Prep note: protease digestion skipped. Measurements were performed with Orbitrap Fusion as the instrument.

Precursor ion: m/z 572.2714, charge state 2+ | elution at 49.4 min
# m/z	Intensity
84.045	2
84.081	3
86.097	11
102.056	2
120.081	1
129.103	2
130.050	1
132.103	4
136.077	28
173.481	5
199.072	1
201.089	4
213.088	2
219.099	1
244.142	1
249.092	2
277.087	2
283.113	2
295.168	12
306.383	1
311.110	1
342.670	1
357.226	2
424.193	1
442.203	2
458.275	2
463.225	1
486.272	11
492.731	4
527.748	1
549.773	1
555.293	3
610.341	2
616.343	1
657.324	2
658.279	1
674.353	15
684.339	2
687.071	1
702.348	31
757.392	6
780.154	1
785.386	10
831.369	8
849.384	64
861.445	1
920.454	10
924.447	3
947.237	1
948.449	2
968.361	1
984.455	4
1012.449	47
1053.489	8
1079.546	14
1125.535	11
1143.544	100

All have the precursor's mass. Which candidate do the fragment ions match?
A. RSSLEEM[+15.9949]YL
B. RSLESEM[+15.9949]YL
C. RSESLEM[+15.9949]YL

B, sequence RSLESEM[+15.9949]YL.

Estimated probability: 99%
Ion assignments: 84.045 imm(E-H2O), 86.097 imm(L/I), 102.056 imm(E), 132.103 y1+, 136.077 imm(Y), 244.142 b2+, 249.092 int EM[+15.9949]-CO, 277.087 int EM[+15.9949], 283.113 int M[+15.9949]Y-CO, 295.168 y2+, 311.110 int M[+15.9949]Y, 342.670 b6-H2O++, 357.226 b3+, 424.193 y3-H2O+, 442.203 y3+, 458.275 a4+, 486.272 b4+, 555.293 b5-H2O+, 658.279 y5+, 674.353 a6+, 684.339 b6-H2O+, 702.348 b6+, 785.386 b7-CH4SO+, 831.369 b7-H2O+, 849.384 b7+, 948.449 b8-CH4SO+, 984.455 a8+, 1012.449 b8+, 1143.544 parent+